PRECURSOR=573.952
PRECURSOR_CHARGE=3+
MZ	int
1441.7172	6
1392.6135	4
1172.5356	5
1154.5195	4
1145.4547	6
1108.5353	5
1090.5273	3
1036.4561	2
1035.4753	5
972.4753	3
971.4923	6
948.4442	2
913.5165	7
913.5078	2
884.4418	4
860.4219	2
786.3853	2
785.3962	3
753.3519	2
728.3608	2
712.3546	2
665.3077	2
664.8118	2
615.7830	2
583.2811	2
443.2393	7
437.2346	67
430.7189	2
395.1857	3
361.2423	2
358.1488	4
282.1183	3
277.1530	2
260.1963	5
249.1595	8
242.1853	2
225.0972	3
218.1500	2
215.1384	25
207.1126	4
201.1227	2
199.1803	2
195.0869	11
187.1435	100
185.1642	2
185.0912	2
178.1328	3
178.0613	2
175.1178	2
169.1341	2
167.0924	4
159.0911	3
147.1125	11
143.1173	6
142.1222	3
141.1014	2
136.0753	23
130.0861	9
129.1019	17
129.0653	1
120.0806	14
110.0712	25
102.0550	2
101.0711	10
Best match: TLIYGHSYGGYM[Oxidation]TLK (0.99)
Formula: C79H118N18O23S | Share of listed intensity explained: 60% | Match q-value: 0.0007 | Source protein: Dap2 protein (DASC09_000750, A0AAV5QEB6) | Residues: 740-754 | Precursor neutral mass: 1718.834 Da | Order not fixed by the main ion series: T1-L2, Y4-G5, Y8-G9, G10-M12
Assigned peaks: y1 at 147.11, y2 at 260.20, y3 at 361.24, y6 at 728.36, y8 at 948.44, y9 at 1035.48, y10 at 1172.54, y12 at 1392.61, y13++ at 753.35, b2 at 215.14, y1-H2O at 129.10, y1-NH3 at 130.09, y2-H2O at 242.19, y8-CH4SO at 884.44, y10-CH4SO at 1108.54, y10-H2O at 1154.52, a2 at 187.14, precursor++ at 860.42, GH-CO internal at 167.09, GH internal at 195.09, HS internal at 225.10, IY-CO internal at 249.16, IY internal at 277.15, GHS internal at 282.12, YGH internal at 358.15, Imm-H at 110.07, Imm-Y at 136.08

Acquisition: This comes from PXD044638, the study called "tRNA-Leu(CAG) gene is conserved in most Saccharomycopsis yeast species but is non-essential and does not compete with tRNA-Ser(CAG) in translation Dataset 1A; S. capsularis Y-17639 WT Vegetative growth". Sample: Saccharomycopsis capsularis. The study tests whether the conserved tRNA-Leu(CAG) gene in Saccharomycopsis yeasts leads to leucine translation of CUG codons, which are normally read as serine. This dataset holds proteomics of wild-type S. capsularis grown vegetatively on YPD agar, measured as whole cell lysates or pseudo-fractions. Cells scraped from plates, lysed and digested with LysC/trypsin using Preomics iST kit, with or without iST column fractionation; C18 nanoLC (60 or 180 min gradient) on Q Exactive, data-dependent top-12 HCD. Sample details: strain: NRRL Y-17639; genotype: wild type; material: cells; medium: YPD agar; time: vegetative growth, 3 days. Digestion enzyme: trypsin. Instrument used: Q Exactive. The software merged each recognised isotope cluster into one peak at charge 1.